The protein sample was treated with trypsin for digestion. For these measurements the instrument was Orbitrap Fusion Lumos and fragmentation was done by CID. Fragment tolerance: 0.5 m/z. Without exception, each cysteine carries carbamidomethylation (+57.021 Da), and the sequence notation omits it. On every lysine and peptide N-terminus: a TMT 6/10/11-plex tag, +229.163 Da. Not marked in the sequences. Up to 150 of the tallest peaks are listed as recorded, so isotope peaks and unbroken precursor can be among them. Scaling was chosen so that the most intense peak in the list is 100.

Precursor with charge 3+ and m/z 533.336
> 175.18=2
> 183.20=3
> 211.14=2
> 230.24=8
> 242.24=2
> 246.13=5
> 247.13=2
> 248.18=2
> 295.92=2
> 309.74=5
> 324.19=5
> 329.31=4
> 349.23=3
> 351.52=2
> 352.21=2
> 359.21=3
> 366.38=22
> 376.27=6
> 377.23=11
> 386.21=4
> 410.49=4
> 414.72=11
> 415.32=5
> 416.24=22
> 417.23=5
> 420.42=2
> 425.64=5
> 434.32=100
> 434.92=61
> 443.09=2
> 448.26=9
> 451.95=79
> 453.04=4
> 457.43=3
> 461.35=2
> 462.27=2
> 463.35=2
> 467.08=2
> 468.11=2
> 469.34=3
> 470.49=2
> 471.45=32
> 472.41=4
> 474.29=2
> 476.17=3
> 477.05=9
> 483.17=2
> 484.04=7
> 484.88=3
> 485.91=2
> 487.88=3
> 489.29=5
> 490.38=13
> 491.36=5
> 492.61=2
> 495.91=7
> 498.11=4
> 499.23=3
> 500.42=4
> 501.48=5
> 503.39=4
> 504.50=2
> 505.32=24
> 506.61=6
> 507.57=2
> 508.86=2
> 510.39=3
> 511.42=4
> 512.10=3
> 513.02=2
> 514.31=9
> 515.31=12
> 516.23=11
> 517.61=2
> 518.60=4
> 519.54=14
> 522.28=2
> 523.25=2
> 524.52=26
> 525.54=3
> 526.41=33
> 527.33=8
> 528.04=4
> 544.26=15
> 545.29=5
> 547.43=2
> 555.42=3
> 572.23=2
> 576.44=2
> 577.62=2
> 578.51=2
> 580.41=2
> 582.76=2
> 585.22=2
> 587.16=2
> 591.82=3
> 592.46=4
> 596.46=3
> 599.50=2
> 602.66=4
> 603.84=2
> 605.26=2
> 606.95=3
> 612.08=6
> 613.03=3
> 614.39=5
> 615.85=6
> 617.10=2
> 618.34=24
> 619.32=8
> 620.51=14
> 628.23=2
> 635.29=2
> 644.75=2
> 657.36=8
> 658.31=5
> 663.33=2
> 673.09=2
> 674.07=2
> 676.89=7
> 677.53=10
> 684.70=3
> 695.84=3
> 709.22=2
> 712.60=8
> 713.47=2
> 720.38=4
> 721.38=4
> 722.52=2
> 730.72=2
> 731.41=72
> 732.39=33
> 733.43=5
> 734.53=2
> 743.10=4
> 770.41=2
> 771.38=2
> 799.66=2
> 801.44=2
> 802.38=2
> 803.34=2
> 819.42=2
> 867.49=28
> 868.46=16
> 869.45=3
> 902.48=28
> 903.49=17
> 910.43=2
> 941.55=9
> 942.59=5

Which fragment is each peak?
246.13 (y2); 359.21 (y3); 416.24 (y4); 544.26 (y5); 657.36 (y6); 770.41 (y7); 867.49 (y8); 434.32 (y8++); 618.34 (b3); 731.41 (b4); 366.38 (b4++); 941.55 (b6); 471.45 (b6++); 620.51 (b9++); 712.60 (b11++); 526.41 (y5-H2O); 417.23 (y4 13C); 527.33 (y5-H2O 13C); 545.29 (y5 13C); 619.32 (b3 13C); 732.39 (b4 13C); 868.46 (y8 13C); 942.59 (b6 13C)

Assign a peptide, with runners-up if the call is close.
QIFIPILQGLAR [99%]